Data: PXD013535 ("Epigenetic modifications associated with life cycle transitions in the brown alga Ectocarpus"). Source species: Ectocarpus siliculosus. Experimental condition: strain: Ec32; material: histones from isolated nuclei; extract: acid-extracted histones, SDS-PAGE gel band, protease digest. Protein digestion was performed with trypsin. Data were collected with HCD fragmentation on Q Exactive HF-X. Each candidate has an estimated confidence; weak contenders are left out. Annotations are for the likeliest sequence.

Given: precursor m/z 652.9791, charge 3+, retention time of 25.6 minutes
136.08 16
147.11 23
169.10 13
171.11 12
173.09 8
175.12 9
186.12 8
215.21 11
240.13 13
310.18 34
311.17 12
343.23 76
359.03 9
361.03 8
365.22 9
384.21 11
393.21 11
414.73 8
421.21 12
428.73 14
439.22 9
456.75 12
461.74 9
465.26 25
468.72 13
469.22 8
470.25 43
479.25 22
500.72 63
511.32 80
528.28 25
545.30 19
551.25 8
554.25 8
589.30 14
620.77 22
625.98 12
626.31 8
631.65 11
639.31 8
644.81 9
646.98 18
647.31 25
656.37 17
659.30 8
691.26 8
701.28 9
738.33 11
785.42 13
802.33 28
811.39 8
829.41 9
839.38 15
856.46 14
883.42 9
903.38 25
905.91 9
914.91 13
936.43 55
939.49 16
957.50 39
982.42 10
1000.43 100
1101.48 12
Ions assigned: [(147.11, "y1 +K"), (310.18, "y2 +Y"), (439.22, "y3 +E"), (554.25, "y4 +D"), (701.28, "y5 +M[+15.9949]"), (802.33, "y6 +T"), (903.38, "y7 +T"), (1000.43, "y8 +P"), (500.72, "y8^2"), (1101.48, "y9 +T"), (551.25, "y9^2"), (186.12, "b2 +KG"), (528.28, "b6"), (656.37, "b7 +K"), (785.42, "b8 +E"), (393.21, "b8^2"), (856.46, "b9 +A"), (428.73, "b9^2"), (957.50, "b10 +T"), (479.25, "b10^2"), (905.91, "b17^2"), (421.21, "y3-H2O"), (738.33, "y6-CH4SO"), (839.38, "y7-CH4SO"), (936.43, "y8-CH4SO"), (982.42, "y8-H2O"), (468.72, "y8-CH4SO^2"), (169.10, "b2-NH3"), (384.21, "b8-H2O^2"), (939.49, "b10-H2O"), (470.25, "b10-H2O^2"), (631.65, "precursor-CH4SO^3"), (646.98, "precursor-H2O^3"), (647.31, "precursor-NH3^3"), (171.11, "int. GL"), (173.09, "int. AT"), (691.26, "int. PTTM[+15.9949]DE"), (136.08, "Imm-Y")]
Best match: KGLGGDKEATPTTM[+15.9949]DEYK
Confidence in the match: 99%
Formula: C82H133N21O32S | Theoretical neutral mass: 1955.9146 Da | Precursor error: +0.4 ppm | Protein match: Thioredoxin domain-containing protein (Esi_0094_0038, D7G910) | Residues: 168-185 | Species: Ectocarpus siliculosus | Neutral mass: 1955.915 Da | Order not fixed by the main ion series: K1-G2, L3-D6